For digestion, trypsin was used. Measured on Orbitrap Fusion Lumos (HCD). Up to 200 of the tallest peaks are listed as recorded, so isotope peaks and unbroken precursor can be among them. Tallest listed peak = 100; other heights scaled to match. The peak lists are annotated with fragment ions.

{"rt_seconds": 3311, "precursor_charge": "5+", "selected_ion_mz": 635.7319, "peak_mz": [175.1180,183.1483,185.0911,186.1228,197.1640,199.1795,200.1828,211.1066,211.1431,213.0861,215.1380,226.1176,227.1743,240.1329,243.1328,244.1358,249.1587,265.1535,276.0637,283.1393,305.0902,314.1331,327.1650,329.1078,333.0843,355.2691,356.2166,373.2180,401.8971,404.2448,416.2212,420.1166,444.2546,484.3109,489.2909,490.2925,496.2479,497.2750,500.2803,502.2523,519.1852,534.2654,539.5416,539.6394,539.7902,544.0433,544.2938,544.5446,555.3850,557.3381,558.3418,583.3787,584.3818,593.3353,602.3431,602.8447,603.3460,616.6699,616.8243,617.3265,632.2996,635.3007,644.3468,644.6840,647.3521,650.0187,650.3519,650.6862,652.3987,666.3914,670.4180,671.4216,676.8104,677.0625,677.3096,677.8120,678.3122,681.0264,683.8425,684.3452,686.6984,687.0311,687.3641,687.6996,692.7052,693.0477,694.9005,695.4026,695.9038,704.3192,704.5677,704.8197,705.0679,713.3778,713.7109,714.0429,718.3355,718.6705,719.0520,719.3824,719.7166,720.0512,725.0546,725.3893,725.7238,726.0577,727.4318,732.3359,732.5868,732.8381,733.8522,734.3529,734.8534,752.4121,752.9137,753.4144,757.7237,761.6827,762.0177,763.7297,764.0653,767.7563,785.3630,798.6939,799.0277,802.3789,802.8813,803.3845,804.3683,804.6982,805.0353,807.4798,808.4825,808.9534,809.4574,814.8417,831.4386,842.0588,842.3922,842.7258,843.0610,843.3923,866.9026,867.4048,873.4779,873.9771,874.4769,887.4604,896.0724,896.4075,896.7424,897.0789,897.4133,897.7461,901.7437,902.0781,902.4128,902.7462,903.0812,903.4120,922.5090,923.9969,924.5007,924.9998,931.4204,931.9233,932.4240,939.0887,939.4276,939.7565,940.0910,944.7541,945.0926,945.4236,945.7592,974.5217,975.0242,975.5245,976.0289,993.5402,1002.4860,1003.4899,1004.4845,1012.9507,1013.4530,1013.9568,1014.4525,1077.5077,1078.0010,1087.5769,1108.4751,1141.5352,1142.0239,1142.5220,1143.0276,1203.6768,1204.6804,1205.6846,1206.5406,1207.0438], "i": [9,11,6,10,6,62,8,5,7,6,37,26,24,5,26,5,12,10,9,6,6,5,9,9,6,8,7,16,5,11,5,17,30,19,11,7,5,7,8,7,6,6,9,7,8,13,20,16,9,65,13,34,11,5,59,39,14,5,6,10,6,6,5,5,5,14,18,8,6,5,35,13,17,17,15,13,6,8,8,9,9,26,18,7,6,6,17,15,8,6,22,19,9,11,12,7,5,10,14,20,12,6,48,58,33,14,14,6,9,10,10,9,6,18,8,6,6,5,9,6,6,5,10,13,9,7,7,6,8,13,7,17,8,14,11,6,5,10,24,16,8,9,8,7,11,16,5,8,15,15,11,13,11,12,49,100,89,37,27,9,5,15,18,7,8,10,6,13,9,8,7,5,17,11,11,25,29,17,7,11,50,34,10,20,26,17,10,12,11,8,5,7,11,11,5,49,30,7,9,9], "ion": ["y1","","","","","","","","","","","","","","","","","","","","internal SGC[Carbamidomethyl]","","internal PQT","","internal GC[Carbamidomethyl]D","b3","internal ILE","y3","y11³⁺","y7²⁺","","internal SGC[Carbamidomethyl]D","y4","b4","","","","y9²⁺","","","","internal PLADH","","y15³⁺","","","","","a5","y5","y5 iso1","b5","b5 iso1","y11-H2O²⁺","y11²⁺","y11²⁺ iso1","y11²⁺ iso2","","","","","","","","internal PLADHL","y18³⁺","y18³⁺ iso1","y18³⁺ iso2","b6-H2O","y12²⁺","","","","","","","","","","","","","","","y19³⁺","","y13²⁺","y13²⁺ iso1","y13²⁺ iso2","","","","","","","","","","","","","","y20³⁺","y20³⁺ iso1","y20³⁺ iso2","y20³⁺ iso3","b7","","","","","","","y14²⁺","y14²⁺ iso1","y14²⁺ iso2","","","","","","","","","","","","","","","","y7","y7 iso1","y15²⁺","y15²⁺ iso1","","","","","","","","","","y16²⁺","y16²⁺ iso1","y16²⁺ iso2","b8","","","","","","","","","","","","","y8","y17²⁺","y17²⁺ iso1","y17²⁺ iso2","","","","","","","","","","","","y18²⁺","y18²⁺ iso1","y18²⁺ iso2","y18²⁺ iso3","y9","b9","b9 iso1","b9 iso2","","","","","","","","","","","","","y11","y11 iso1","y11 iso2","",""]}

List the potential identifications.
KILEVSGC[Carbamidomethyl]DPQTTELDGKPLADHLLAPTR
Probability: 0.99

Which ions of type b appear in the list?
b3, b4, b5, b7, b8 and b9.